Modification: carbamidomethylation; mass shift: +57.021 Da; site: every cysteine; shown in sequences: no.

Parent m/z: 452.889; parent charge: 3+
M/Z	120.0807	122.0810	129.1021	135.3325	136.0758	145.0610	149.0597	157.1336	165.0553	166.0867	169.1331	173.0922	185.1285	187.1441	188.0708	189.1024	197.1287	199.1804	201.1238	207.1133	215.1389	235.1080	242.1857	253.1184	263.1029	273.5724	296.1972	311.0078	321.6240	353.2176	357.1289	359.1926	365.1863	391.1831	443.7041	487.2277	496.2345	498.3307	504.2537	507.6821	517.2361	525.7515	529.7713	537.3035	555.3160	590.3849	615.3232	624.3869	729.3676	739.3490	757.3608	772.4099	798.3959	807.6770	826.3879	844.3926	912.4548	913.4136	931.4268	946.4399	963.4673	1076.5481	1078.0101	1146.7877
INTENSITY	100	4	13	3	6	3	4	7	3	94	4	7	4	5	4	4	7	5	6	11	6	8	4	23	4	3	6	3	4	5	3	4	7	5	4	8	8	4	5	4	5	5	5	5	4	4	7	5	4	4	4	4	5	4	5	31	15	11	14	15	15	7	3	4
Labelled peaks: imm F (120.0807), y(1)+ (166.0867), b(8)+ (844.3926), y(2)+ (253.1184), y(2)-H2O+ (235.1080), b(9)++ (496.2345), b(5)+ (487.2277), b(6)+ (615.3232), b(7)++ (365.1863), internal IS (201.1238), b(8)-H2O+ (826.3879), internal DF (263.1029), b(7)+ (729.3676), b(2)+ (145.0610)
Candidate sequences: {"SGARDKNDFISF": "99%"}
Modified residues: none
Cleavages seen: 8 of 11
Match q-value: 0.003
Protein: Thioredoxin-related transmembrane protein 1 (dpy-11, G5EC91)
Position in protein: 110-121
Measured neutral mass: 1355.645 Da
Order taken from the database: S1-G2, A3-D5

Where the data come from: Species: Caenorhabditis elegans. Sample details: strain: syp-4::ha(ie29); gfp::cosa-1(meIs8); genotype: HA-tagged SYP-4, GFP-tagged COSA-1; material: meiotic nuclei from germline; time: young adult (48 hours after L1); medium: peptone-enriched nematode growth medium with E. coli OP50; treatment: bait: anti-HA antibody (SYP-4::HA); extract: anti-HA immunoprecipitation, in-gel digestion. For digestion, chymotrypsin was used.